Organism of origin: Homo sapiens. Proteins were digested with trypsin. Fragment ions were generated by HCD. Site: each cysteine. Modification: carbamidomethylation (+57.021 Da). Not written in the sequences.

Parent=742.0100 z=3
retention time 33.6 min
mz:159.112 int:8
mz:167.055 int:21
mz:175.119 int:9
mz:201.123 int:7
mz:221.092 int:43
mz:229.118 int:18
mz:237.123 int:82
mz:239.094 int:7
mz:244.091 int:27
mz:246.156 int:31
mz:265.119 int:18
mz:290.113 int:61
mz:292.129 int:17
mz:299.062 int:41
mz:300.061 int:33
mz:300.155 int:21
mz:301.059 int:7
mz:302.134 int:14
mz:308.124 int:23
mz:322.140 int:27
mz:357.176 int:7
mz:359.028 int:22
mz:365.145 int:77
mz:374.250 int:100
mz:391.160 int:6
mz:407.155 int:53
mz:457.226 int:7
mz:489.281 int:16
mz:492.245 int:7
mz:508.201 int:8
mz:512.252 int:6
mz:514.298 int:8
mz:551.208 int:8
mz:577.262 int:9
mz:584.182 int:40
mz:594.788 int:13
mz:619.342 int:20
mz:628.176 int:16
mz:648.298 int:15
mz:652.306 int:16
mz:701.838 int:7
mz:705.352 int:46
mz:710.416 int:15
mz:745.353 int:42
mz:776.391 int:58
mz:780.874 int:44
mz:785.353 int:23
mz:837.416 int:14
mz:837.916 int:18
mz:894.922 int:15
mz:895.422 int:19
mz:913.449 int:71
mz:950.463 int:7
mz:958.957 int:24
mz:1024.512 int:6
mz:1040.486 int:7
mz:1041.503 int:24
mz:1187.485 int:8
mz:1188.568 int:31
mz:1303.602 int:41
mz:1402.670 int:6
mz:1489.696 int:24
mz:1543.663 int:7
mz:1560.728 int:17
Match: (+43.01)-TYGADLASVDFQHASEDARK 0.90
Calculated mass: 2223.0192 Da
Precursor error: -5.0 ppm
Share of listed intensity explained: 68%
Bonds covered: 16 of 19
Species: Homo sapiens
Observed mass: 2223.008 Da
Residues whose order the peaks leave open: S15-E16, A18-K20
Fragment ions: 374.250 -> y3; 489.281 -> y4; 705.352 -> y6; 776.391 -> y7; 913.449 -> y8; 457.226 -> y8(2+); 1041.503 -> y9; 1188.568 -> y10; 594.788 -> y10(2+); 1303.602 -> y11; 652.306 -> y11(2+); 1402.670 -> y12; 701.838 -> y12(2+); 1489.696 -> y13; 745.353 -> y13(2+); 1560.728 -> y14; 780.874 -> y14(2+); 837.416 -> y15(2+); 894.922 -> y16(2+); 958.957 -> y18(2+); 1040.486 -> y19(2+); 308.124 -> b2; 365.145 -> b3; 551.208 -> b5; 512.252 -> y9-H2O(2+); 290.113 -> b2-H2O; 201.123 -> int(DL-CO); 221.092 -> int(YG); 229.118 -> int(DL); 244.091 -> int(GAD); 292.129 -> int(YGA); 300.155 -> int(ADL); 302.134 -> int(SVD); 357.176 -> int(GADL); 391.160 -> int(DFQ); 407.155 -> int(YGAD); 837.916 -> y15(2+) iso1; 895.422 -> y16(2+) iso1